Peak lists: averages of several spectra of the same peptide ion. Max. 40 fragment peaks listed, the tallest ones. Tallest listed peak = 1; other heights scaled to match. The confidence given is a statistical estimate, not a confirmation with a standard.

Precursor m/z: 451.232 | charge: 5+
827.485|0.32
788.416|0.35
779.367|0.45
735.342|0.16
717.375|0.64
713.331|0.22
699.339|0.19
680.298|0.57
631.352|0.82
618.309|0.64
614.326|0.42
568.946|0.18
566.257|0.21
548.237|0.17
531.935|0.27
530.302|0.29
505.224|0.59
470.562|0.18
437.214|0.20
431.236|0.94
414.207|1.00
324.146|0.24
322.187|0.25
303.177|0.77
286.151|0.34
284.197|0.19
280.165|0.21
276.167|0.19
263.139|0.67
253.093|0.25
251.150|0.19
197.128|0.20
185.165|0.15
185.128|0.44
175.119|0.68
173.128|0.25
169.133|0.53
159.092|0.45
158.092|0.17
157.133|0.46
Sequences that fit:
1. ALHDENVVWHSHPVTVQQR (99%)
Elemental formula: C99H150N32O29
Theoretical neutral mass: 2251.1246 Da
Explained intensity: 66%
Backbone bonds with an ion: 12 of 18
Source protein: Adenylyl-sulfate kinase (cysC, P0A6J1)
Residues: 2-20
Order taken from the database: A1-L2, V8-H12, P13-V14
Identified fragments: a2 = 157.133 | y1-NH3 = 158.092 | imm(W) = 159.092 | internal-PV-CO = 169.133 | y1 = 175.119 | b2 = 185.128 | internal-PV = 197.128 | internal-LH = 251.150 | internal-HD = 253.093 | y2-NH3 = 286.151 | y2 = 303.177 | b3 = 322.187 | internal-WH = 324.146 | y3-NH3 = 414.207 | y3 = 431.236 | b4 = 437.214 | y4 = 530.302 | internal-WHSH = 548.237 | b5 = 566.257 | y5-NH3 = 614.326 | y5 = 631.352 | b6 = 680.298 | b12(2+) = 713.331 | b7 = 779.367

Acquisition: The sample comes from Escherichia coli. Peptides were fragmented with HCD.